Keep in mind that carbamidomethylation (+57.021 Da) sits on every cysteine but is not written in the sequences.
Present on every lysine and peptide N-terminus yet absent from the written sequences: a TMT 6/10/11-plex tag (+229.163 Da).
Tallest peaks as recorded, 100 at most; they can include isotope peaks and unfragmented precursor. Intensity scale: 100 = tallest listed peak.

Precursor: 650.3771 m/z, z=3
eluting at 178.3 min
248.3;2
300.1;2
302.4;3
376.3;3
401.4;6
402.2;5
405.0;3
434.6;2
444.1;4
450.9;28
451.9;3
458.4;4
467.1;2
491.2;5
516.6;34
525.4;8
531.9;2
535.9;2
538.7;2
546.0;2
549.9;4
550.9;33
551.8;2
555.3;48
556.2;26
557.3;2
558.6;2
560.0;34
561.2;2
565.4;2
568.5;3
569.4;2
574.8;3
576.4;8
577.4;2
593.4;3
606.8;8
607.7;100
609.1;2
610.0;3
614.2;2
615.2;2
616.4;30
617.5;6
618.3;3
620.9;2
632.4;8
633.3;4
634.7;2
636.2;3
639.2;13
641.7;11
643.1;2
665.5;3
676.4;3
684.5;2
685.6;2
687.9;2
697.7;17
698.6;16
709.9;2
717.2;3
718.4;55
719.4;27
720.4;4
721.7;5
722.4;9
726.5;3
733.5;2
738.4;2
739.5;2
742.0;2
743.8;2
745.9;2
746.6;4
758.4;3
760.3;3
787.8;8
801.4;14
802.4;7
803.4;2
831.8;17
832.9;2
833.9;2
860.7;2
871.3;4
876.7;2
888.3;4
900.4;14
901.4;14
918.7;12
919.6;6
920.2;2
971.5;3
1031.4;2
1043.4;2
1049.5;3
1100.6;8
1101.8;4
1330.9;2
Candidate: VDPLFVMSLYPGLLR
How sure: high
Elemental formula: C90[13C]4H150N19[15N]O22S
From protein: Vacuolar sorting protein 39/Transforming growth factor beta receptor-associated domain-containing protein (PAPYR_924, A0ABQ8UZT7)
Species: Paratrimastix pyriformis
Measured neutral mass: 1948.109 Da
Order not fixed by the main ion series: V1-D2, P3-F5, G12-L13, L14-R15
Ions assigned:
458.4 → y4+
555.3 → y5+ +P
718.4 → y6+ +Y
918.7 → y8+ +SL
1049.5 → y9+ +M
525.4 → y9++
574.8 → y10++ +V
444.1 → b2+ +VD
801.4 → b5+ +PLF
900.4 → b6+ +V
516.6 → b7++ +M
560.0 → b8++ +S
616.4 → b9++ +L
697.7 → b10++ +Y
831.8 → b13++ +PGL
639.2 → y11-H2O++
550.9 → b8-H2O++
607.7 → b9-H2O++
450.9 → y8-H2O++ or b6++
719.4 → y6+ 13C
802.4 → b5+ 13C
919.6 → y8+ 13C

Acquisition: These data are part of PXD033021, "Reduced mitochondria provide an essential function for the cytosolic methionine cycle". The sample derives from Paratrimastix pyriformis. Conditions of this sample: material: cells; tmt channels: differential centrifugation subcellular fractions (LOPIT). Digestion: trypsin. The measurements used Orbitrap Fusion as the mass spectrometer and CID for fragmentation. Fragment m/z values are accurate only to about 0.5.